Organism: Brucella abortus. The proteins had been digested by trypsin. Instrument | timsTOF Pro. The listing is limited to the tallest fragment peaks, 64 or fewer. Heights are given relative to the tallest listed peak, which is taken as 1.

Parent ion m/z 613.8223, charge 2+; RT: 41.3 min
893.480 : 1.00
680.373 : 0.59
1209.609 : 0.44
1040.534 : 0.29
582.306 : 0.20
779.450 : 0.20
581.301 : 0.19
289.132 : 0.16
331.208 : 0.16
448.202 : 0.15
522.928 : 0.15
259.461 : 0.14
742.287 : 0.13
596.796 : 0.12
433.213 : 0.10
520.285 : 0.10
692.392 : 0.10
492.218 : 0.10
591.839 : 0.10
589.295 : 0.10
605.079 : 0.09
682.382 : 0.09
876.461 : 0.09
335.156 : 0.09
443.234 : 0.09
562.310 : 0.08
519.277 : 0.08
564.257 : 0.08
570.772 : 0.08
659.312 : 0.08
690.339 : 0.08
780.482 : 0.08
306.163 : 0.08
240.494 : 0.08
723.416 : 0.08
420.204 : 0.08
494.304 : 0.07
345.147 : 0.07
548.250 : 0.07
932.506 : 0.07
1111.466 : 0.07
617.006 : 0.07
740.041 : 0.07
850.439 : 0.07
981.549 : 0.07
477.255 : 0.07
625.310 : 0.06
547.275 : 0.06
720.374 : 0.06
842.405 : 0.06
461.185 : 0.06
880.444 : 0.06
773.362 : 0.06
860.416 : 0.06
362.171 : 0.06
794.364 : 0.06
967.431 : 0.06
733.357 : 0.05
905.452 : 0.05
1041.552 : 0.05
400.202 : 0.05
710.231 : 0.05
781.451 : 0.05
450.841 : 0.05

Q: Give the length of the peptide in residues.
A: 10 residues.

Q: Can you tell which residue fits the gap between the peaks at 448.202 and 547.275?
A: A residue mass of 99.068, that of valine (V), matches the observed gap of 99.073.

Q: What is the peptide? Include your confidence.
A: WFNVVSYGVR, probability 99%

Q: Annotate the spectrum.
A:
a2: 306.163
y3: 331.208
a3: 420.204
b3: 448.202
y4-NH3: 477.255
b4: 547.275
y5: 581.301
y6: 680.373
b6: 733.357
y7: 779.450
y8-NH3: 876.461
y8: 893.480
y9: 1040.534

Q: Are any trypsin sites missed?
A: Missed sites: 0.

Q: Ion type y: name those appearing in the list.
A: y3, y5, y6, y7, y8 and y9.

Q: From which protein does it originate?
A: Serine hydroxymethyltransferase (glyA, Q57DY5), residues 151 to 160.